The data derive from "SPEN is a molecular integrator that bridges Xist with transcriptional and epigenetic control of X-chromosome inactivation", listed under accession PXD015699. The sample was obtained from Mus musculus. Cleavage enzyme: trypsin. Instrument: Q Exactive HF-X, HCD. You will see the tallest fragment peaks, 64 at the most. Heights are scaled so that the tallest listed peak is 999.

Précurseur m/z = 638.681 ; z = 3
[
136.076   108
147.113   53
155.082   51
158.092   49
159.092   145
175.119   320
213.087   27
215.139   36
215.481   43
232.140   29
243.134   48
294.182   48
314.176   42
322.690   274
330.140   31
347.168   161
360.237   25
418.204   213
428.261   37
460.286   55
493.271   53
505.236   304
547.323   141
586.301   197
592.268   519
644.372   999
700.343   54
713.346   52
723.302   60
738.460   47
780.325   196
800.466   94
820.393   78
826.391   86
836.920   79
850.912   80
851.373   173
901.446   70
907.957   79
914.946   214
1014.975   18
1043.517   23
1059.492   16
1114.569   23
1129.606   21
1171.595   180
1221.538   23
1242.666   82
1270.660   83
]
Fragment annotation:
m/z 644.372: y6
m/z 175.119: y1
m/z 322.690: y6 2+
m/z 586.301: b10 2+
m/z 1171.595: b10
m/z 547.323: y5
m/z 800.466: y8
m/z 1270.660: b11
m/z 1242.666: a11
m/z 836.920: y15 2+
m/z 460.286: y4
m/z 493.271: b8 2+
m/z 158.092: y1-NH3
m/z 243.134: int(LE)
m/z 314.176: y6-NH3 2+
m/z 215.139: int(LE-CO)
m/z 1114.569: b9
Possible identities:
#1 KIRLESEEEGVPSTAIR, probability 0.99
PTMs: none
Elemental formula: C81H140N24O29
Theoretical neutral mass: 1913.0218 Da
Share of listed intensity explained: 47%
Bonds covered: 8 of 16
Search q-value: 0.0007
From protein: Cyclin-dependent kinase 1 (Cdk1, P11440)
Protein positions: 34-50
Taxon: Mus musculus
Residues whose order the peaks leave open: K1-I2, R3-E8, T14-I16